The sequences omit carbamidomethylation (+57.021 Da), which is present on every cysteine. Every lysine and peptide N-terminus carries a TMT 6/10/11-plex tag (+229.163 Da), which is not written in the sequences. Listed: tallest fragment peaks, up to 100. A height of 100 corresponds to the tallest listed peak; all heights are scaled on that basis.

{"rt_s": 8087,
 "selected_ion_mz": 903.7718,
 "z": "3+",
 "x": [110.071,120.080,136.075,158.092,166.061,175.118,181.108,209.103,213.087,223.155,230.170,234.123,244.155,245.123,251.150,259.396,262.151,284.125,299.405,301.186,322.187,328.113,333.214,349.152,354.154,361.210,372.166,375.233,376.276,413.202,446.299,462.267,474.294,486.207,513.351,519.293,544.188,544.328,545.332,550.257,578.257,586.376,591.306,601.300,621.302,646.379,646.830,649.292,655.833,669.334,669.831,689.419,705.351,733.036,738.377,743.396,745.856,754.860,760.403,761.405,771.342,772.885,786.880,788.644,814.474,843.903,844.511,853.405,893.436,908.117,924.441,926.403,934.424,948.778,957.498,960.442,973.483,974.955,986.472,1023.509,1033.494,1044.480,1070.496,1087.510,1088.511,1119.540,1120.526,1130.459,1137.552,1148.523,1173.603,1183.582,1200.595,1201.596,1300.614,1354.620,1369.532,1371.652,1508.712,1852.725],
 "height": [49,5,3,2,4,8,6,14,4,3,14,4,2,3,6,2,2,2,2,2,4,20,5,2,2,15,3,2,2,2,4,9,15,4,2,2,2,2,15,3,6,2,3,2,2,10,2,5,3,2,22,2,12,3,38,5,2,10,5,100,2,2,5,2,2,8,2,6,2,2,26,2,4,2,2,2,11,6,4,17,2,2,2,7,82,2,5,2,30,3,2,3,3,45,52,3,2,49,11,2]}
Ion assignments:
175.118  y1 +R
262.151  y2 +S
375.233  y3 +L
462.267  y4 +S
591.306  y5 +E
738.377  y6 +F
853.405  y7 +D
924.441  y8 +A
1023.509  y9 +V
1137.552  y10 +N
1300.614  y11 +Y
1371.652  y12 +A
1508.712  y13 +H
754.860  y13++
974.955  y17++
361.210  b1 +M
474.294  b2 +I
545.332  b3 +A
646.379  b4 +T
761.405  b5 +D
973.483  b7 +PD
1088.511  b8 +D
1201.596  b9 +I
669.831  b10++ +H
705.351  b11++ +A
786.880  b12++ +Y
843.903  b13++ +N
893.436  b14++ +V
986.472  b16++ +AD
158.092  y1-NH3
245.123  y2-NH3
1119.540  y10-H2O
1120.526  y10-NH3
1354.620  y12-NH3
745.856  y13-H2O++
743.396  b5-H2O
1070.496  b8-H2O
1183.582  b9-H2O
333.214  a1
446.299  a2
1173.603  a9
181.108  int(HA-CO)
209.103  int(HA)
213.087  int(DP)
223.155  int(IH-CO)
251.150  int(IH)
322.187  int(IHA)
328.113  int(DPD)
349.152  int(AYN)
372.166  int(HAY)
486.207  int(HAYN)
578.257  int(PDDIH)
649.292  int(PDDIHA)
110.071  imm H
120.080  imm F
136.075  imm Y
230.170  cleaved tag
Top candidate: MIATDPDDIHAYNVADFESLSR 0.99
Molecular formula: C115[13C]4H182N29[15N]O40S
Calculated monoisotopic mass: 2708.2955 Da
Precursor error: -0.7 ppm
Protein match: Collagen type XII alpha 1 chain (COL12A1, A0ABI7XGY5)
Observed mass: 2708.294 Da
Order taken from the database: P6-D7

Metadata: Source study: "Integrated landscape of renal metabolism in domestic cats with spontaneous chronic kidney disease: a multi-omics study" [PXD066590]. Derived from Felis catus. Recorded for this sample: material: kidney medulla. Proteolysis was carried out with trypsin. Note that the instrument was Orbitrap Fusion Lumos.